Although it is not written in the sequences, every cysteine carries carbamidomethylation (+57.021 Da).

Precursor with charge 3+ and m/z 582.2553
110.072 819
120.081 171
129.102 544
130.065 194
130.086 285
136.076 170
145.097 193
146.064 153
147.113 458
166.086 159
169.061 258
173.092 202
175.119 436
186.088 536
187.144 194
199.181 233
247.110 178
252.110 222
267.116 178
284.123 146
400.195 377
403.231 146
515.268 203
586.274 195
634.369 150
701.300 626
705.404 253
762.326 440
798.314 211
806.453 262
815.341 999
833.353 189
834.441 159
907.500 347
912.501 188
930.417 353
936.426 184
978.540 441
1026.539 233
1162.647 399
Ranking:
#1 RQDWDNPADDEANAK | 0.99
Precursor error: -0.4 ppm
Matched intensity: 40%
Bond coverage: 7 of 14
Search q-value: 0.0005
Precursor neutral mass: 1743.744 Da
Residues the ladder does not order: R1-D3, P7-A8, D9-E11, A12-A14
Matched peaks: y1-H2O 129.102; y1-NH3 130.086; y1 147.113; internal PAD 284.123; b3 400.195; y4 403.231; b4 586.274; b5 701.300; y7 762.326; b6-NH3 798.314; b6 815.341; y9 930.417

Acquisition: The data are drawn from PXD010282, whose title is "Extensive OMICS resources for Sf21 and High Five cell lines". Species in the dataset: Spodoptera frugiperda and Trichoplusia ni. Sample conditions: strain: Sf21; material: cells; extract: tryptic peptides, high pH reversed-phase prefractionated; method: MaxQuant Andromeda peak list, HCD FTMS. The protease used was trypsin. Fragment m/z values are singly charged equivalents where a charge could be assigned, and as recorded otherwise.